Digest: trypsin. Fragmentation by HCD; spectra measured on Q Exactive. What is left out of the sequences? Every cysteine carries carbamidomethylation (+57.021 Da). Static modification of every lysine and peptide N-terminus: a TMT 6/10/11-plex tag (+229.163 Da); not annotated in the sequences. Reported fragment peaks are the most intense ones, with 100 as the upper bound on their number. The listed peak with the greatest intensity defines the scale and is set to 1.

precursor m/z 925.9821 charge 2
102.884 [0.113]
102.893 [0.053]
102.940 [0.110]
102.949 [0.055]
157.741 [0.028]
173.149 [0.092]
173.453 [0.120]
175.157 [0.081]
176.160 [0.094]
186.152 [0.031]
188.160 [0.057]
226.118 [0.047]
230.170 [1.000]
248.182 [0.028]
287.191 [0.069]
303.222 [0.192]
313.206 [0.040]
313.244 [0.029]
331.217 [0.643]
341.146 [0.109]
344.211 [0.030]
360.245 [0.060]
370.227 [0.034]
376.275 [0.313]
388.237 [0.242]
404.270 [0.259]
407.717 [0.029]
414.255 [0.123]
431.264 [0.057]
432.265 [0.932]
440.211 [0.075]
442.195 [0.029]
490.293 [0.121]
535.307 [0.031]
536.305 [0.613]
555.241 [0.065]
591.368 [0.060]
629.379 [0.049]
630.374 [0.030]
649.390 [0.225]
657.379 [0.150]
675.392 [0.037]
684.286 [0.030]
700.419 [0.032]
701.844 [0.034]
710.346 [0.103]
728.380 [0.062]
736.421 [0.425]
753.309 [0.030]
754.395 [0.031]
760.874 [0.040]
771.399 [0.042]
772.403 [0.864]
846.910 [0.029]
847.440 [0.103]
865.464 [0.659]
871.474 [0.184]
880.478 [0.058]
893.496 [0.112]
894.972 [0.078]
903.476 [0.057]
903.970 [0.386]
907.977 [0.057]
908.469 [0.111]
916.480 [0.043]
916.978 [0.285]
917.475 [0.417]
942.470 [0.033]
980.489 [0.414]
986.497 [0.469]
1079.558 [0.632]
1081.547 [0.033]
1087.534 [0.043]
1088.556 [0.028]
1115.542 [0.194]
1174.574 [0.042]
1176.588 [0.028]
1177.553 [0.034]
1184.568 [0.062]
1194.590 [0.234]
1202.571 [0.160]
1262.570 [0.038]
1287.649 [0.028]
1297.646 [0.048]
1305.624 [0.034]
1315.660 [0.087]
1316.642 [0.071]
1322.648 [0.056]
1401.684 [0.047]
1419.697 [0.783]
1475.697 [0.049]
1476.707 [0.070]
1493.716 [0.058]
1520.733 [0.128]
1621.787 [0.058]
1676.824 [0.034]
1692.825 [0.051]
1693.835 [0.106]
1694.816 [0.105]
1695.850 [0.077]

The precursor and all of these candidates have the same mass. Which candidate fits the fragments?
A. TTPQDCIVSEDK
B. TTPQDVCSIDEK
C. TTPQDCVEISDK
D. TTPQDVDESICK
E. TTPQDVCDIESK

D: TTPQDVDESICK. Matched b and y ions by option: 13 for A, 15 for B, 13 for C, 23 for D and 15 for E.

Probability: 99%
Assignments: int(PQ) = 226.118, tag ion = 230.170, a1 = 303.222, b1 = 331.217, int(PQD) = 341.146, y1 = 376.275, a2 = 404.270, b2-H2O = 414.255, b2 = 432.265, int(PQDV) = 440.211, int(TPQD) = 442.195, y2 = 536.305, int(PQDVD) = 555.241, a4 = 629.379, y3 = 649.390, b4 = 657.379, int(PQDVDE) = 684.286, y10-NH3^2 = 701.844, y10^2 = 710.346, y4 = 736.421, b5-H2O = 754.395, y11^2 = 760.874, b5 = 772.403, y5 = 865.464, b6 = 871.474, parent-H2O^2 = 916.978, parent-NH3^2 = 917.475, y6 = 980.489, b7 = 986.497, y7 = 1079.558, b8 = 1115.542, a9 = 1174.574, y8-NH3 = 1177.553, b9-H2O = 1184.568, y8 = 1194.590, b9 = 1202.571, b10-H2O = 1297.646, y9-NH3 = 1305.624, b10 = 1315.660, y9 = 1322.648, y10-H2O = 1401.684, y10 = 1419.697, b11 = 1475.697, b11+i = 1476.707, y11 = 1520.733